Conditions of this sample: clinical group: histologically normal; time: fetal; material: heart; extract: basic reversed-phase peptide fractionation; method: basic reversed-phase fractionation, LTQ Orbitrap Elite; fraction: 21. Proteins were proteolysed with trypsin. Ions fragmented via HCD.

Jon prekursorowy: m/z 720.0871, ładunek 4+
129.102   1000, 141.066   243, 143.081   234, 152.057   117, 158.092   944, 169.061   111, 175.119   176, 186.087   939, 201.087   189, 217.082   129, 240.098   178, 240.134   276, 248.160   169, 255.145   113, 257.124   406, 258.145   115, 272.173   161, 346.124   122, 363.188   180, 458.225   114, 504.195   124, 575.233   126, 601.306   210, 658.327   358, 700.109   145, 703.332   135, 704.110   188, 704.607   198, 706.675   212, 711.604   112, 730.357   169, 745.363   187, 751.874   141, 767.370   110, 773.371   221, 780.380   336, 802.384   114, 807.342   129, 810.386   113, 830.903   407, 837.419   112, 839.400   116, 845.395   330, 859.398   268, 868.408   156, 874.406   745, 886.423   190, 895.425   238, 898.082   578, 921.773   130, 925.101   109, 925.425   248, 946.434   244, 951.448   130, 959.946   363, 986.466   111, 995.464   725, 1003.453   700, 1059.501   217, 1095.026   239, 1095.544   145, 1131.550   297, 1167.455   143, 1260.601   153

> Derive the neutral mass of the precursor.
With 1.00728 as the proton mass, (m/z − 1.00728) × 4 = 2876.319 Da.

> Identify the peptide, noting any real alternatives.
{"NAASSEEAKAEETGGGKEKGSGGSGGGSQPR": 0.99}

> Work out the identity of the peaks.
[(158.092, "a2"), (186.087, "b2"), (874.406, "y28+++"), (995.464, "y22++"), (1003.453, "y12"), (898.082, "y29+++"), (830.903, "y19++"), (257.124, "b3"), (959.946, "y21++"), (658.327, "y7"), (780.380, "y18++"), (845.395, "y27+++"), (1131.550, "y13"), (240.134, "int(KE-H2O)"), (859.398, "y10"), (946.434, "y11"), (1095.026, "y24++"), (895.425, "y20++"), (143.081, "int(AA)"), (773.371, "y25+++"), (706.675, "y23+++"), (601.306, "y6"), (886.423, "y20-H2O++"), (201.087, "int(EA)"), (745.363, "y8"), (240.098, "b3-NH3"), (175.119, "y1"), (730.357, "y24+++"), (272.173, "y2"), (1260.601, "y14"), (751.874, "y17++"), (921.773, "y30+++"), (217.082, "int(SE)"), (346.124, "int(SEE)"), (258.145, "int(KE)"), (458.225, "int(EEAK)"), (802.384, "y9"), (255.145, "y2-NH3"), (169.061, "b2-NH3"), (986.466, "y22-H2O++")]